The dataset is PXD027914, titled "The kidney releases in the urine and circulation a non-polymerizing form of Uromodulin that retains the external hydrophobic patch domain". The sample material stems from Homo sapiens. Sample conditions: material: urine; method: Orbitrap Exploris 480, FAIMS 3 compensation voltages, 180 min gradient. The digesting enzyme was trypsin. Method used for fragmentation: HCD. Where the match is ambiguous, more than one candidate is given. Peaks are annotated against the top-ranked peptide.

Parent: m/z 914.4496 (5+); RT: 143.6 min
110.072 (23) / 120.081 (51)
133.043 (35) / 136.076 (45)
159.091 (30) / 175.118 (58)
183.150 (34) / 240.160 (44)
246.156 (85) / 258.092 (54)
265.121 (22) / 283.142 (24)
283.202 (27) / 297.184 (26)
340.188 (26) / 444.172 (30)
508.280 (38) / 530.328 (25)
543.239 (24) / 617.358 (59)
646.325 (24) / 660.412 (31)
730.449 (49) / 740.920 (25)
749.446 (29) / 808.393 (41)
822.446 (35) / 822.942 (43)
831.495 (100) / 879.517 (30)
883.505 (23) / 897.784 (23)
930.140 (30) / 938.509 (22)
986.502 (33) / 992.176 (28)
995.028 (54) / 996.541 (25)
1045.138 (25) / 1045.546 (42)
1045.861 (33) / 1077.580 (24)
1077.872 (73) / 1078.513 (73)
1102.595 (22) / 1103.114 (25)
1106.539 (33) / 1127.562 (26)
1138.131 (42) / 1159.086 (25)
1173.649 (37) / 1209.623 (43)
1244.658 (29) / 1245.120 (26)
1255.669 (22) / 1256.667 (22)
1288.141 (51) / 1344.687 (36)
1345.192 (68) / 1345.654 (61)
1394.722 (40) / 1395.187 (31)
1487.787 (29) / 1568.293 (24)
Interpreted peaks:
ion	m/z
imm(H)	110.072
imm(F)	120.081
imm(C(cam))	133.043
imm(Y)	136.076
imm(W)	159.091
y1	175.118
b4-H2O	283.142
int PC(+57.02)W	444.172
y4	508.280
int PC(+57.02)WV	543.239
b7-H2O	646.325
y12++	740.920
y13++	822.446
y13++ isotope	822.942
y7	883.505
y27+++	1106.539
y9	1127.562
y10	1255.669
y10 isotope	1256.667
y21++	1288.141
y22++	1344.687
y22++ isotope	1345.192
Best match: GGSVTYVC(+57.02)GGSLISPC(+57.02)WVISATHC(+57.02)FIDYPKKEDYIVYLGR
Probability correct: 0.90
Matched intensity: 32% | Bonds covered: 10 of 39 | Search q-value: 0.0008 | Protein match: Urokinase-type plasminogen activator (PLAU, P00749) | Organism: Homo sapiens | Order taken from the database: G1-I13, S14-V18, S20-D27, P29-K30, E32-D33, Y34-V36, Y37-G39